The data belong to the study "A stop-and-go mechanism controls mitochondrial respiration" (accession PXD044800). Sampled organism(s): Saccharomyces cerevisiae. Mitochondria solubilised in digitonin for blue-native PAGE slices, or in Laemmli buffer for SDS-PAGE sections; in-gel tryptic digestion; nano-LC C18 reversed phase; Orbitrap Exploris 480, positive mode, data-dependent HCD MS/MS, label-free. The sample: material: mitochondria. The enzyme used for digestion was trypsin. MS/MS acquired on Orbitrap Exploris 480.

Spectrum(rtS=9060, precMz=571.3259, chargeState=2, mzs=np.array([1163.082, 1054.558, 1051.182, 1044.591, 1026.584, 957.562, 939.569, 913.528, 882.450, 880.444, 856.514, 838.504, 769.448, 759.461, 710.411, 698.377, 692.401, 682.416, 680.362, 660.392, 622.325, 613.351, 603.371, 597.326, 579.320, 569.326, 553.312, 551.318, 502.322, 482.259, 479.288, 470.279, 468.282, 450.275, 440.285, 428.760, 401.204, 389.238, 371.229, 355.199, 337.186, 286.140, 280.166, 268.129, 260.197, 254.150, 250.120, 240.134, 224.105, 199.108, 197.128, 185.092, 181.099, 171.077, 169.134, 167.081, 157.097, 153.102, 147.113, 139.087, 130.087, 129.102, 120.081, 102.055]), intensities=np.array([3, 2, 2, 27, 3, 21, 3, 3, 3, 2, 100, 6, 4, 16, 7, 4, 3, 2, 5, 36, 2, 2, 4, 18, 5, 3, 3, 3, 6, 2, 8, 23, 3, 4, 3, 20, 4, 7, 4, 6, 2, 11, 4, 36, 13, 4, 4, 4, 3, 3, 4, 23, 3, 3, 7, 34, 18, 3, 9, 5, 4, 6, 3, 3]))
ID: PSTPVGTIELK
Conf.: 99%
Modifications: none
Mass error: -1.6 ppm
Intensity explained: 84%
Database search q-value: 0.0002
Protein: External NADH-ubiquinone oxidoreductase 1, mitochondrial (NDE1, P40215)
Position in protein: 154-164
Protein's organism: Saccharomyces cerevisiae
Precursor neutral mass: 1140.637 Da
Specificity: one end was not made by the enzyme
Order not shown by the fragments: none
Explained peaks:
- immonium E, 102.055
- y(1)-H2O, 129.102
- y(1)-NH3, 130.087
- y(1), 147.113
- a(2), 157.097
- b(2)-H2O, 167.081
- PV-CO internal, 169.134
- TP-H2O internal, 181.099
- b(2), 185.092
- PV internal, 197.128
- TP internal, 199.108
- PVG internal, 254.150
- y(2), 260.197
- b(3)-H2O, 268.129
- b(3), 286.140
- TPVG internal, 355.199
- y(3)-H2O, 371.229
- y(3), 389.238
- GTIE internal, 401.204
- y(8)^2+, 428.760
- PVGTI internal, 468.282
- y(9)-H2O^2+, 470.279
- y(9)^2+, 479.288
- b(5), 482.259
- y(4), 502.322
- PVGTIE internal, 597.326
- y(5), 603.371
- b(7)-H2O, 622.325
- y(6), 660.392
- y(7), 759.461
- y(8)-H2O, 838.504
- y(8), 856.514
- b(9), 882.450
- y(9), 957.562
- y(10)-H2O, 1026.584
- y(10), 1044.591